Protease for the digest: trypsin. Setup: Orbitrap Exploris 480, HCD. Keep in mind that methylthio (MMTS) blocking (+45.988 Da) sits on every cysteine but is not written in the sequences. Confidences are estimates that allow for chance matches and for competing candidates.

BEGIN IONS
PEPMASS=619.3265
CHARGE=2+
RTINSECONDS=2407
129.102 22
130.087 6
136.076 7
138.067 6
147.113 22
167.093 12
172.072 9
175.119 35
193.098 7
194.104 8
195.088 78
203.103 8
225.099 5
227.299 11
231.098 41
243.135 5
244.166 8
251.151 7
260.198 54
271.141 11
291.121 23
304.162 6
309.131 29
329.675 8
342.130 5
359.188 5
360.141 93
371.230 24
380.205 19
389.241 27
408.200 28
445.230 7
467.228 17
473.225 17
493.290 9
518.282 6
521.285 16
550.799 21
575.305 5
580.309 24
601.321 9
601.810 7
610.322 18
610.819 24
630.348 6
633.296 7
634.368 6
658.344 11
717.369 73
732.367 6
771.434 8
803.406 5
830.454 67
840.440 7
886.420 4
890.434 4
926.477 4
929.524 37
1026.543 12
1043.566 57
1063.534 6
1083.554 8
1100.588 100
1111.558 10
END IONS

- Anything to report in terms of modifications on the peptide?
  Modifications to report: none.

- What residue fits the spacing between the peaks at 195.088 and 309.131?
  gap=114.043; residue=asparagine (N); residue mass=114.043

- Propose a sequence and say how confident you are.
  HGNVLHLYER (secure)

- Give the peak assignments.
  [(175.119, "y1"), (304.162, "y2"), (467.228, "y3"), (580.309, "y4"), (717.369, "y5"), (359.188, "y5^2"), (830.454, "y6"), (929.524, "y7"), (1043.566, "y8"), (1100.588, "y9"), (550.799, "y9^2"), (195.088, "b2"), (309.131, "b3"), (408.200, "b4"), (521.285, "b5"), (658.344, "b6"), (329.675, "b6^2"), (771.434, "b7"), (1063.534, "b9"), (1026.543, "y8-NH3"), (1083.554, "y9-NH3"), (291.121, "b3-H2O"), (167.093, "a2"), (380.205, "a4"), (493.290, "a5"), (630.348, "a6"), (610.322, "parent-H2O^2"), (610.819, "parent-NH3^2"), (172.072, "int(GN)"), (251.151, "int(LH)"), (271.141, "int(GNV)"), (136.076, "imm(Y)")]

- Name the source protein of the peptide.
  Methylcrotonoyl-CoA carboxylase subunit alpha, mitochondrial (MCCA, Q42523), residues 254 to 263; the same sequence is also encoded elsewhere (other genes: 2).

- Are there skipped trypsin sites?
  Missed sites: 0.

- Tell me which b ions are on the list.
  b2, b3, b4, b5, b6, b7 and b9.